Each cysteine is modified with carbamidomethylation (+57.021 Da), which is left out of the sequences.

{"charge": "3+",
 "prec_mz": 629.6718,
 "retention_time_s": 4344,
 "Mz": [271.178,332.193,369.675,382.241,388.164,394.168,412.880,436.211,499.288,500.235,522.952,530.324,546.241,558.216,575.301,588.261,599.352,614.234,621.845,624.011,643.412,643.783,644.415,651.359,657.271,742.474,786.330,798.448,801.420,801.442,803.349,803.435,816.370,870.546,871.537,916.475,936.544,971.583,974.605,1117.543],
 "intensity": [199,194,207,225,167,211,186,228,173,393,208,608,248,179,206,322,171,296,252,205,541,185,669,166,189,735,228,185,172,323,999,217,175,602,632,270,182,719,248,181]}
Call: TNSKDEQITQVLELLR
Probability: 0.90
Mods: none | Molecular formula: C80H139N23O29 | Precursor mass error: -9.2 ppm | Explained intensity: 45% | Backbone bonds with an ion: 7 of 15 | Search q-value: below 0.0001 | Protein match: GTPase IMAP family member 8 (GIMAP8, Q8ND71) | Protein's organism: Homo sapiens | Precursor neutral mass: 1885.994 Da | Order taken from the database: T1-D5, E6-Q7, E13-R16
What each peak is:
803.349  b7
742.474  y6
971.583  y8
530.324  y4
870.546  y7
643.412  y5
500.235  b9-H2O^2
546.241  b5
786.330  b7-NH3
624.011  precursor-NH3^3
271.178  y2-NH3
657.271  b6-H2O

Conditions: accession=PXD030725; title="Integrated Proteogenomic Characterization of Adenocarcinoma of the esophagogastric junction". The sample under study is from Homo sapiens. The sample: material: esophagogastric junction tissue. The proteins were cleaved with trypsin. The mass spectrometer used for acquisition was autoflex.